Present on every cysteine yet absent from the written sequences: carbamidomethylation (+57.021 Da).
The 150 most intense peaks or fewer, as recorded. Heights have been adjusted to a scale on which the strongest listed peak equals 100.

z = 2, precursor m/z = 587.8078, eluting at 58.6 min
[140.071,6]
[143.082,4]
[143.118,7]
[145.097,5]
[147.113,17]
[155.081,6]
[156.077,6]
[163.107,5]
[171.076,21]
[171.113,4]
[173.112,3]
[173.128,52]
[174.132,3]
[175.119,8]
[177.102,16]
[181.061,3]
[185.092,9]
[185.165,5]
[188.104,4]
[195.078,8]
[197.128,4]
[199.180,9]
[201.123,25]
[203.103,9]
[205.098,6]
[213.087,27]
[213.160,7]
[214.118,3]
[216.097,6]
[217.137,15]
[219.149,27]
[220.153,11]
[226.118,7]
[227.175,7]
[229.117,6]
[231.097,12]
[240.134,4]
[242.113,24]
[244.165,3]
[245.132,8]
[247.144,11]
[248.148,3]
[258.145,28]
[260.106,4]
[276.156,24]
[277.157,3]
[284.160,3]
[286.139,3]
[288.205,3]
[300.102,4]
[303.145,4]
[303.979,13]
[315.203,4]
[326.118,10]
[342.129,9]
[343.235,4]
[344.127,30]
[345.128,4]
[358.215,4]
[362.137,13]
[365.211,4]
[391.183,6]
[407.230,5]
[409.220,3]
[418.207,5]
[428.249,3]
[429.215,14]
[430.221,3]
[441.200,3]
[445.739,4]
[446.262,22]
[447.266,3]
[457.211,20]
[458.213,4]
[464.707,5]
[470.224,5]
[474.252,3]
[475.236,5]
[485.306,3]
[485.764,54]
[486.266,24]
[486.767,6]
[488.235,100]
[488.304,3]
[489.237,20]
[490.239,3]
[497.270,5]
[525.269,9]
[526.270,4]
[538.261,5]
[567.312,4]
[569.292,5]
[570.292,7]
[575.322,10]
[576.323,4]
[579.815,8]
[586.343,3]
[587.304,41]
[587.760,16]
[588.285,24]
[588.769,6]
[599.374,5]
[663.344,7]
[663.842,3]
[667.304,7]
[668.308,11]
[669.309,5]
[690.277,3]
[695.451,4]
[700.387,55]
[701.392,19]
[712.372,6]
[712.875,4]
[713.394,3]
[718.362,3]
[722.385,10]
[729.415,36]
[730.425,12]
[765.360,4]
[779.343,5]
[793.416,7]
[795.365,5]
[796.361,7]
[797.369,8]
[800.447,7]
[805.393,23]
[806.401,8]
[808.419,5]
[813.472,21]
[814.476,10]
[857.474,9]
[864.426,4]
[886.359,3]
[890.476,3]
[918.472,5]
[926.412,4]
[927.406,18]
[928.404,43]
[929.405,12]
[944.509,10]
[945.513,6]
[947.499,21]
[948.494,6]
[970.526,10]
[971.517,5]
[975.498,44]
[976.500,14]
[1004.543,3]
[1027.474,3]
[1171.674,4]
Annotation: 147.113 y1, 276.156 y2, 391.183 y3, 488.235 y4, 700.387 y6, 813.472 y7, 944.509 y8, 231.097 b2, 362.137 b3, 258.145 y2-18, 470.224 y4-18, 569.292 y5-18, 213.087 b2-18, 344.127 b3-18, 457.211 b4-18, 570.292 b5-18, 203.103 a2, 342.129 internal PDE, 358.215 internal MII, 441.200 internal VPDE, 277.157 y2 M+1, 345.128 b3-18 M+1, 458.213 b4-18 M+1, 489.237 y4 M+1, 490.239 y4 M+2, 701.392 y6 M+1, 814.476 y7 M+1, 945.513 y8 M+1
Proposed peptide: ETMIIVPDEK
Confidence in the match: 99%
Modifications: none
Mass error: +5.0 ppm
Bonds covered: 7 of 9
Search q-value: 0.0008
Taxon: Bos taurus
Precursor neutral mass: 1173.601 Da
Probable co-eluting peptide: FVMQEEFSR, 2+, precursor 586.77. Ions: 175.119 y1, 247.144 b2, 409.220 y3, 538.261 y4, 667.304 y5, 795.365 y6

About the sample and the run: The sample analysed here came from Bos taurus. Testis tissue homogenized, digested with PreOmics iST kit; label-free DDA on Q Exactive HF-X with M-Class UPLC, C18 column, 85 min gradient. Recorded for this sample: material: testes parenchyma. Peptides were generated by digestion with trypsin. Which fragmentation method? HCD.